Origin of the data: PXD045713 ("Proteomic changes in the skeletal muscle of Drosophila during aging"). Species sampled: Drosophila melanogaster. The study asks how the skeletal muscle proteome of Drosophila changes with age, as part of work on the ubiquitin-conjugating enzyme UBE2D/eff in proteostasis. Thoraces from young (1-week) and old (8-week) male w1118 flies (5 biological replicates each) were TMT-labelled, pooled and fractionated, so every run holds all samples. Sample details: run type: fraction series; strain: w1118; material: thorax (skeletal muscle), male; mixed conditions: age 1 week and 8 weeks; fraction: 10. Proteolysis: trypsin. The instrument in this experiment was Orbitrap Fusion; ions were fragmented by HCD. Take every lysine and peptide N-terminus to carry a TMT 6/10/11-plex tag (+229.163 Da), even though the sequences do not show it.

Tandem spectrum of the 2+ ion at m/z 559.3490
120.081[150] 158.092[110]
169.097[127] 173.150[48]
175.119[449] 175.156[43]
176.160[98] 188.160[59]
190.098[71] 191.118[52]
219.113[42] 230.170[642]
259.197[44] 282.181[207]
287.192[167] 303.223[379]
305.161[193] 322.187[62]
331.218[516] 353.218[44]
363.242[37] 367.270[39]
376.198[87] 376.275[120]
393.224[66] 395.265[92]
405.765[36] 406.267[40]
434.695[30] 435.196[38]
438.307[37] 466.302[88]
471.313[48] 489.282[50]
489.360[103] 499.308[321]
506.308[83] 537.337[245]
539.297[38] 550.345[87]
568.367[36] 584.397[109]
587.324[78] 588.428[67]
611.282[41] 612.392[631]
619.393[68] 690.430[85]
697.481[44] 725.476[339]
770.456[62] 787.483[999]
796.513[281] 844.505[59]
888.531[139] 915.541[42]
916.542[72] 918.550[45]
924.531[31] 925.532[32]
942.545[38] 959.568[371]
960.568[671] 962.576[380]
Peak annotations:
175.12 y1
322.19 y2
393.22 y3
506.31 y4
619.39 y5
690.43 y6
787.48 y7
331.22 b1
499.31 b3
612.39 b4
725.48 b5
796.51 b6
158.09 y1-NH3
305.16 y2-NH3
376.20 y3-NH3
489.28 y4-NH3
770.46 y7-NH3
303.22 a1
471.31 a3
584.40 a4
697.48 a5
550.35 parent-H2O 2+
169.10 int(PA)
191.12 int(AF-CO)
219.11 int(AF)
282.18 int(PAI)
395.27 int(PAIL)
466.30 int(PAILA)
120.08 immonium F
230.17 tag ion
Assignment: TPAILAFR
Est. probability: 99%
Calculated monoisotopic mass: 1116.6858 Da; Matched intensity: 65%; Cleavages seen: 7 of 7; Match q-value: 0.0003; Precursor neutral mass: 1116.683 Da; Order not fixed by the main ion series: none